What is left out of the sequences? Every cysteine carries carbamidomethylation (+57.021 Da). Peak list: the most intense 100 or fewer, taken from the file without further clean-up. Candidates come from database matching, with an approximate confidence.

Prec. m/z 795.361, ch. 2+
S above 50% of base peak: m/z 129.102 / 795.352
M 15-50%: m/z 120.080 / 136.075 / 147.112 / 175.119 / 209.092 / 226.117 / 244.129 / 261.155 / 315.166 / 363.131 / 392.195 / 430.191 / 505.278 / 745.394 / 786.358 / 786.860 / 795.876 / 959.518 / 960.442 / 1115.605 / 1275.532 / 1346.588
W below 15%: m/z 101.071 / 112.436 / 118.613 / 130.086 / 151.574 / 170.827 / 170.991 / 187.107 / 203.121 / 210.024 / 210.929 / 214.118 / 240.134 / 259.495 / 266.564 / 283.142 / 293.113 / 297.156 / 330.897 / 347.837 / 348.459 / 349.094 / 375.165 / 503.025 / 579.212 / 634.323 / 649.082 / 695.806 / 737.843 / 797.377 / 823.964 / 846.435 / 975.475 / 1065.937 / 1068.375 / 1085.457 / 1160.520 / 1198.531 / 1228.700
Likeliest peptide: DKADAEYYEIMNK
Confidence in the match: 99%
Calculated monoisotopic mass: 1588.7079 Da; Matched intensity: 51%; Bonds covered: 11 of 12; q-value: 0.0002; From protein: 1-phosphatidylinositol-3-phosphate 5-kinase (AXG93_4324s1170, A0A176VZV8); Residues: 1089-1101; Precursor neutral mass: 1588.707 Da
Explained peaks: 129.102 y1-H2O | 130.086 y1-NH3 | 136.075 immonium Y | 147.112 y1 | 226.117 b2-H2O | 244.129 b2 | 261.155 y2 | 293.113 int EY | 297.156 b3-H2O | 315.166 b3 | 375.165 y3-NH3 | 392.195 y3 | 430.191 b4 | 505.278 y4 | 634.323 y5 | 737.843 y12 2+ | 786.358 p-H2O 2+ | 786.860 p-H2O 2+ M+1 | 797.377 y6 | 960.442 y7 | 1085.457 b9 | 1160.520 y9 | 1198.531 b10 | 1275.532 y10 | 1346.588 y11
Probable second peptide in the scan: M[Oxidation]SQIGVLTGSQGQIR (2+), giving 175.119 y1 | 363.131 b3 | 745.394 y7 | 846.435 b8 | 959.518 y9 | 1115.605 y11 | 1228.700 y12

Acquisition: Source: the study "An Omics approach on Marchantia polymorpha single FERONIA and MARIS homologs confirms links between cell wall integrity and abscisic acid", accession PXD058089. The sample was taken from Marchantia polymorpha. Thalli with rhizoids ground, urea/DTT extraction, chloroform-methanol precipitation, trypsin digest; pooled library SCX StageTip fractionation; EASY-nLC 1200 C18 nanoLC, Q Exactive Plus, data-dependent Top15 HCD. Digest: trypsin. Instrument: Q Exactive Plus, HCD.